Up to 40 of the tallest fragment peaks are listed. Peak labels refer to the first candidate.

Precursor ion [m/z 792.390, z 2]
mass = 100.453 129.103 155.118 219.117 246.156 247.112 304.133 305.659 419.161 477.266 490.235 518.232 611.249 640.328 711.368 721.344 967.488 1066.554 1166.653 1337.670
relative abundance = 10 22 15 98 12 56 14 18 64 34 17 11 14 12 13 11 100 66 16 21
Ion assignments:
129.103,y1-H2O
219.117,a2
247.112,b2
304.133,b3
419.161,b4
477.266,y5
490.235,a5
518.232,b5
640.328,y6
711.368,y7
967.488,y10
1066.554,y11
1337.670,y14
Top candidate: M[+15.9949]VGDVVGAQAYASTAK, firm
Modified residues: oxidation on M1
Formula: C67H110N18O24S
Calculated mass: 1582.7661 Da
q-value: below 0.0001
From protein: Interferon-induced transmembrane protein 2 (Ifitm2, Q99J93)
Location: 88-103
Order not fixed by the main ion series: M1-V2, G7-Q9, A12-K16

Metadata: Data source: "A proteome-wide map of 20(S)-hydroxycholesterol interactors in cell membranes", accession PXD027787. Species of origin: Mus musculus. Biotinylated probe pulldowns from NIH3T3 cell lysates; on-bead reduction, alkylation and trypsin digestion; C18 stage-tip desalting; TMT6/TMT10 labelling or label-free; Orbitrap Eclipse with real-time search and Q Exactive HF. Enzyme used for proteolysis: trypsin. Which fragmentation method? HCD.